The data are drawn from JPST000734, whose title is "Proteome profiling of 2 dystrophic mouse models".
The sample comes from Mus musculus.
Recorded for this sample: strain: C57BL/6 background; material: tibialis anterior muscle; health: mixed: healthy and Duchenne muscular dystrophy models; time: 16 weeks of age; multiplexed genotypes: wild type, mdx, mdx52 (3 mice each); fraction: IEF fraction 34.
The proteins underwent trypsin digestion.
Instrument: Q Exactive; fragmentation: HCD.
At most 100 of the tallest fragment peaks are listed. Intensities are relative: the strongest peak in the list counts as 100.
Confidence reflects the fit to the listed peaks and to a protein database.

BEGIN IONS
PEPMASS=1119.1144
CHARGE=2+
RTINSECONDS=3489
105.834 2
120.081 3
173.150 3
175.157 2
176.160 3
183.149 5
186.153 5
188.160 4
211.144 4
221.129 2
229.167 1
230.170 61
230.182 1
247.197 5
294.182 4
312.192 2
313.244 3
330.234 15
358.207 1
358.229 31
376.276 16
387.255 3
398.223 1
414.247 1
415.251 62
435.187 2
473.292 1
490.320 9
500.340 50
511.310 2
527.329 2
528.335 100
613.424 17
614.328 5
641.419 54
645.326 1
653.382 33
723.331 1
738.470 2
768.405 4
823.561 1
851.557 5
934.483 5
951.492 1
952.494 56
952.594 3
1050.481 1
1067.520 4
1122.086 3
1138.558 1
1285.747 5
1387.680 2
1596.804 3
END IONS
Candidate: (+229.16)-QGLLPLTFADPSDYNK(+229.16) (very strong, 99%)
Mods: a TMT 6/10/11-plex tag on the N-terminus and a TMT 6/10/11-plex tag on K16 | Formula: C97[13C]8H163N21[15N]2O30 | Mass error: -0.1 ppm | Matched intensity: 91% | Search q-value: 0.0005 | Organism: Mus musculus | Observed mass: 2236.214 Da | Residues whose order the peaks leave open: T7-F8, P11-S12
Matched peaks: immonium F 120.081, internal LP-CO 183.149, internal LP 211.144, whole tag 230.170, internal PLT-H2O 294.182, internal PLT 312.192, a1 330.234, b1 358.229, y1 376.276, a2 387.255, b2-NH3 398.223, b2 415.251, internal TFAD 435.187, y2-NH3 473.292, y2 490.320, a3 500.340, b3-NH3 511.310, b3 528.335, a4 613.424, b4 641.419, internal PLTFAD 645.326, y3 653.382, b5 738.470, y4 768.405, a6 823.561, b6 851.557, y6-H2O 934.483, y6 952.494, y7 1067.520, y8 1138.558, b10 1285.747, y12 1596.804